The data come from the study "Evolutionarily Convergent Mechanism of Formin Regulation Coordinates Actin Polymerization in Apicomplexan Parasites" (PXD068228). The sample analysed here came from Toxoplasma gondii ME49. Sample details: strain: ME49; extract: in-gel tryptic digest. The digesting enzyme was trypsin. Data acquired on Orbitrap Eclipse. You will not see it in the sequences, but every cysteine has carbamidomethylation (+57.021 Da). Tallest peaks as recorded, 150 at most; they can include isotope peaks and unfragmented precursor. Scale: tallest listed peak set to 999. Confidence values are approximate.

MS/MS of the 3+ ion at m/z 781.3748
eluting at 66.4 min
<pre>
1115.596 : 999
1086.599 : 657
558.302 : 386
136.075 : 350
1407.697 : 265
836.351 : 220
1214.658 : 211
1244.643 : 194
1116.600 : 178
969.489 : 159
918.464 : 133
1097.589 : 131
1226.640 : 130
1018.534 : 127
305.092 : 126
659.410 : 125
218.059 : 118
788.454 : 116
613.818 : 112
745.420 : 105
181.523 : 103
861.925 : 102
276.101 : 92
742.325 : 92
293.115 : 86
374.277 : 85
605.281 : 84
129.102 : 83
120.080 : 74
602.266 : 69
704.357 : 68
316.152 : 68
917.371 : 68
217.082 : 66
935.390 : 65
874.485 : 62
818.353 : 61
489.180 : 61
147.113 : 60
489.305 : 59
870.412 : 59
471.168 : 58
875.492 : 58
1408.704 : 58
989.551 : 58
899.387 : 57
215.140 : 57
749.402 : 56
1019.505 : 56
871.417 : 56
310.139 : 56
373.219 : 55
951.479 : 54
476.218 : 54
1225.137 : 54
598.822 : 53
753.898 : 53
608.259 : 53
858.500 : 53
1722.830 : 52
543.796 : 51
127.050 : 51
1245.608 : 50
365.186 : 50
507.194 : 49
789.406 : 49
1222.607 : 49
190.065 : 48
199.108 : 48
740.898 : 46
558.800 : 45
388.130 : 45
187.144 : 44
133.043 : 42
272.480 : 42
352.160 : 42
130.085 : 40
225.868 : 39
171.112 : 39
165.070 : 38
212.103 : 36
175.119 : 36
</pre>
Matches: {"CGSTTITDVYEPTEEGLDKVK": "secure, 99%"}
Modified residues: only the fixed ones | Matched intensity: 62% | Source protein: Alba 1 (TGME49_221380, S8GTT2) | Residues: 78-98 | Organism: Toxoplasma gondii | Stretches of unproven order: C1-G2, T7-D8, T13-E14, G16-L17, K19-V20
Marked peaks: y10 at 1115.596, y10++ at 558.302, Y immonium at 136.075, y12 at 1407.697, b8 at 836.351, y11 at 1244.643, y10 13C at 1116.600, y16++ at 918.464, y10-H2O at 1097.589, y11-H2O at 1226.640, y9 at 1018.534, b3 at 305.092, y6 at 659.410, b2 at 218.059, y7 at 788.454, y11-H2O++ at 613.818, y15++ at 861.925, YE internal at 293.115, y3 at 374.277, y1-H2O at 129.102, b6-H2O at 602.266, y12++ at 704.357, TDV internal at 316.152, TD internal at 217.082, b8-H2O at 818.353, b5-H2O at 489.180, y1 at 147.113, y4 at 489.305, y12 13C at 1408.704, TI internal at 215.140, y18++ at 1019.505, y13++ at 753.898, y15 at 1722.830, b5 at 507.194, a2 at 190.065, PT internal at 199.108, y10++ 13C at 558.800, b4-H2O at 388.130, TI-CO internal at 187.144, a1 at 133.043, y1-NH3 at 130.085, GL internal at 171.112